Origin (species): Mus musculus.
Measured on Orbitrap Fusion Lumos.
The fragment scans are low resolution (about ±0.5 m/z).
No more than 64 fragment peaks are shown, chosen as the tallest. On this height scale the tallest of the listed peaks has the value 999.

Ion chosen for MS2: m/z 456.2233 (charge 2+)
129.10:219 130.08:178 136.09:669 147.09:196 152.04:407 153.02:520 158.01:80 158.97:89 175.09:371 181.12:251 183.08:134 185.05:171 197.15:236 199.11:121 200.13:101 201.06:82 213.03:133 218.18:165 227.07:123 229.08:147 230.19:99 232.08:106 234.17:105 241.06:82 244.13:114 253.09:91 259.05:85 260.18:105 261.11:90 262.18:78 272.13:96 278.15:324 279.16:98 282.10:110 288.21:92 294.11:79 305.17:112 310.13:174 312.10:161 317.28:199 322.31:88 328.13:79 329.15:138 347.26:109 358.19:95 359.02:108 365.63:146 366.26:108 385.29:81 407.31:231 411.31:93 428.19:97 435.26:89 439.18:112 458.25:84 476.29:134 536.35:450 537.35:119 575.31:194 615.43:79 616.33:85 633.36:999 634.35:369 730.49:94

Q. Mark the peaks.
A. [(175.09, "y1 +R"), (322.31, "y2 +F"), (435.26, "y3 +L"), (536.35, "y4 +T"), (633.36, "y5 +P"), (730.49, "y6 +P"), (158.01, "y1-NH3"), (305.17, "y2-NH3"), (615.43, "y5-H2O"), (181.12, "b2-H3PO4"), (278.15, "b3-H3PO4"), (358.19, "b3-H2O"), (407.31, "p-H3PO4^2+"), (537.35, "y4 isotope"), (634.35, "y5 isotope")]

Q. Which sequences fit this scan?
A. T(ph)PPTLFR 99%

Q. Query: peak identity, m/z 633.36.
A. m/z 633.36 corresponds to y5, i.e. the last 5 residues (PTLFR), charge 1+.

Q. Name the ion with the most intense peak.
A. That's y5 at m/z 633.36, in other words the last 5 residues (PTLFR), charge 1+.

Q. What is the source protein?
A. Phospholipid-transporting ATPase IB (Atp8a2, P98200), residues 1101 to 1107.

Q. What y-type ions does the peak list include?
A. y1, y2, y3, y4, y5 and y6.